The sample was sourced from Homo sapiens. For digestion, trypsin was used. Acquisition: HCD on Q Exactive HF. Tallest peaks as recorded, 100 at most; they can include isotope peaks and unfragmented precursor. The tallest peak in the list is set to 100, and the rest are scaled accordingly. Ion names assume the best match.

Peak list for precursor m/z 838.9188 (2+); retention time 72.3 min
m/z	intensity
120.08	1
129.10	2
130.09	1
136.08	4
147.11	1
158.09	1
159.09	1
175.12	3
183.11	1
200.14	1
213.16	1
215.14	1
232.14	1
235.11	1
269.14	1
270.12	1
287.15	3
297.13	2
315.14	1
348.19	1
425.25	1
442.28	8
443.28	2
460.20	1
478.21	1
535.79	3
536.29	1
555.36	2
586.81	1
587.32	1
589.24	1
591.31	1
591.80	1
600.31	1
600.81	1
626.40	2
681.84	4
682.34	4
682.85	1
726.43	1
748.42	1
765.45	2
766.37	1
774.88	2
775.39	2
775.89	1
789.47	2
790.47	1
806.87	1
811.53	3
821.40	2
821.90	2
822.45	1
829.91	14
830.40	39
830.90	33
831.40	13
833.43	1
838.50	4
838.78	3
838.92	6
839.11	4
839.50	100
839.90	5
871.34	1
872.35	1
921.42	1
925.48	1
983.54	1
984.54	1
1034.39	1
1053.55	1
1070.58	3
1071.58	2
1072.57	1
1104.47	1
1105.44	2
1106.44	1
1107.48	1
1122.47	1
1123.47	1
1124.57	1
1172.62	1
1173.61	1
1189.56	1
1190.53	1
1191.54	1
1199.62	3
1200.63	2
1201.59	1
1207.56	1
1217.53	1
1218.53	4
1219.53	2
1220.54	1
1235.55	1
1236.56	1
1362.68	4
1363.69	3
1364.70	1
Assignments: [(175.12, "y1"), (232.14, "y2"), (442.28, "y4"), (555.36, "y5"), (626.40, "y6"), (789.47, "y7"), (983.54, "y8"), (1070.58, "y9"), (535.79, "y9 2+"), (1199.62, "y10"), (600.31, "y10 2+"), (1362.68, "y11"), (681.84, "y11 2+"), (774.88, "y12 2+"), (315.14, "b2"), (478.21, "b3"), (1122.47, "b8"), (1235.55, "b9"), (158.09, "y1-NH3"), (425.25, "y4-NH3"), (1053.55, "y9-NH3"), (591.31, "y10-H2O 2+"), (766.37, "y12-NH3 2+"), (297.13, "b2-H2O"), (460.20, "b3-H2O"), (589.24, "b4-H2O"), (871.34, "b6-NH3"), (1034.39, "b7-NH3"), (1105.44, "b8-NH3"), (1217.53, "b9-H2O"), (1218.53, "b9-NH3"), (287.15, "a2"), (1207.56, "a9"), (829.91, "precursor-H2O 2+"), (830.40, "precursor-NH3 2+"), (838.92, "precursor 2+"), (235.11, "internal YA"), (348.19, "internal YAL"), (136.08, "Imm-Y"), (159.09, "Imm-W"), (443.28, "y4 isotope"), (536.29, "y9 2+ isotope"), (591.80, "y10-H2O 2+ isotope"), (600.81, "y10 2+ isotope"), (682.34, "y11 2+ isotope"), (682.85, "y11 2+ 2nd isotope"), (775.39, "y12 2+ isotope"), (775.89, "y12 2+ 2nd isotope"), (790.47, "y7 isotope"), (830.90, "precursor-NH3 2+ isotope"), (831.40, "precursor-NH3 2+ 2nd isotope"), (872.35, "b6-NH3 isotope"), (984.54, "y8 isotope"), (1071.58, "y9 isotope"), (1072.57, "y9 2nd isotope"), (1106.44, "b8-NH3 isotope"), (1123.47, "b8 isotope"), (1200.63, "y10 isotope"), (1219.53, "b9-NH3 isotope"), (1220.54, "b9-NH3 2nd isotope"), (1236.56, "b9 isotope"), (1363.69, "y11 isotope"), (1364.70, "y11 2nd isotope")]
Call: QWYESH[Carbamidomethyl]YALPLGR
Posterior probability: 0.90
Close rivals: none
Modified residues: carbamidomethylation on H6
Calculated monoisotopic mass: 1675.8107 Da
Intensity explained: 58%
Protein match: Small ribosomal subunit protein eS8 (RPS8, P62241)
Position in protein: 111-123
Precursor neutral mass: 1675.823 Da
Residues whose order the peaks leave open: P10-L11